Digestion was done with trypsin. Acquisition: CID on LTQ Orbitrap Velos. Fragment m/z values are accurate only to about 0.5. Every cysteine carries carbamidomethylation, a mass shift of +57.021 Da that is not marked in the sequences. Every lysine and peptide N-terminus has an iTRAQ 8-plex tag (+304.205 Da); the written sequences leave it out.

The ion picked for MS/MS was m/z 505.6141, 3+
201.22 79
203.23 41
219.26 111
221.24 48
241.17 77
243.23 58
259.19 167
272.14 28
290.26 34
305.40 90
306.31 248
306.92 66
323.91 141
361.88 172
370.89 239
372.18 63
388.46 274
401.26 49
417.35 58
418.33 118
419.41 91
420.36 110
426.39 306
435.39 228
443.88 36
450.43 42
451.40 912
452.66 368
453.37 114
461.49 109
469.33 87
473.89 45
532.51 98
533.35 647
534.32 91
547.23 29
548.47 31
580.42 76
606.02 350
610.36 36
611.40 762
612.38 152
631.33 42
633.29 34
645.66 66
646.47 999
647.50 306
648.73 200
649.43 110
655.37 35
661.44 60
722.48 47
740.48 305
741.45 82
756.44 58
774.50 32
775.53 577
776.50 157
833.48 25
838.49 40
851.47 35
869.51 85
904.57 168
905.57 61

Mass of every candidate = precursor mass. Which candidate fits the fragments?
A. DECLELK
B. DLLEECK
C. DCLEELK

DLLEECK, listed as B. Match counts for b and y ions: 3 for A, 13 for B and 4 for C.

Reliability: 0.99
Ion assignments: 306.31 is y(2)²⁺; 323.91 is b(3)²⁺; 370.89 is y(3)²⁺; 388.46 is b(4)²⁺; 420.36 is b(1); 426.39 is y(4)-H2O²⁺; 435.39 is y(4)²⁺; 443.88 is b(5)-H2O²⁺; 451.40 is y(1); 452.66 is b(5)²⁺; 533.35 is b(2); 534.32 is b(2) iso1; 548.47 is y(6)²⁺; 611.40 is y(2); 612.38 is y(2) iso1; 646.47 is b(3); 647.50 is b(3) iso1; 722.48 is y(3)-H2O; 740.48 is y(3); 741.45 is y(3) iso1; 775.53 is b(4); 776.50 is b(4) iso1; 851.47 is y(4)-H2O; 869.51 is y(4); 904.57 is b(5); 905.57 is b(5) iso1